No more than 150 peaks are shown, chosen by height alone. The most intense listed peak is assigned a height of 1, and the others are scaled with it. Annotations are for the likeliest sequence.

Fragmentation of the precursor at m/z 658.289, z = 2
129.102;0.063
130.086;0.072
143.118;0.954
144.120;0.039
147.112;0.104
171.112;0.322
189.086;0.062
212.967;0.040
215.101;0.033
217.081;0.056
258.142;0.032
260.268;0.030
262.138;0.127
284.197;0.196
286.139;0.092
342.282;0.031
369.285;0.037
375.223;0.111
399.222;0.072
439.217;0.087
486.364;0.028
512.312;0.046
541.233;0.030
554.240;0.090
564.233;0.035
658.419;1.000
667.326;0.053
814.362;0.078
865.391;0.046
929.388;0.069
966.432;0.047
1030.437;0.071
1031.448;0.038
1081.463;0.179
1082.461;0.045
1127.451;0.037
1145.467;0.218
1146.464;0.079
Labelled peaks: y1+ +K = 147.112 | y3+ +YE = 439.217 | y4+ +D = 554.240 | y5+ +I = 667.326 | y6+ +M(+15.99) = 814.362 | y7+ +D = 929.388 | y8+ +T = 1030.437 | y9+ +D = 1145.467 | b2+ +AV = 171.112 | b3+ +D = 286.139 | y1-H2O+ = 129.102 | y1-NH3+ = 130.086 | y7-CH4SO+ = 865.391 | y8-CH4SO+ = 966.432 | y9-CH4SO+ = 1081.463 | y9-H2O+ = 1127.451 | y9-H2O++ = 564.233 | a2+ = 143.118 | a3+ = 258.142 | internal DT-CO = 189.086 | internal VD = 215.101 | internal DT = 217.081 | a2+ M+1 = 144.120 | y8+ M+1 = 1031.448 | y9-CH4SO+ M+1 = 1082.461 | y9+ M+1 = 1146.464
ID: AVDTDM(+15.99)IDYEK
P(correct): 99%
Formula: C55H86N12O23S
Intensity explained: 63%
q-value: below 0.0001
From protein: Ectonucleoside triphosphate diphosphohydrolase 5 (ENTPD5, E1BPW0)
Protein positions: 340-350
Protein's organism: Bos taurus
Measured neutral mass: 1314.563 Da
Residues whose order the peaks leave open: A1-V2, Y9-E10

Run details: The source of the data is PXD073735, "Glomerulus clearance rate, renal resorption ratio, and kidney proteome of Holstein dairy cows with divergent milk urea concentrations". Source species: Bos taurus. Recorded for this sample: strain: German Holstein; material: kidney cortex and medulla; medium: total mixed ration, 15% crude protein. The peptides come from proteins digested with trypsin. The peptides were measured on Q Exactive HF.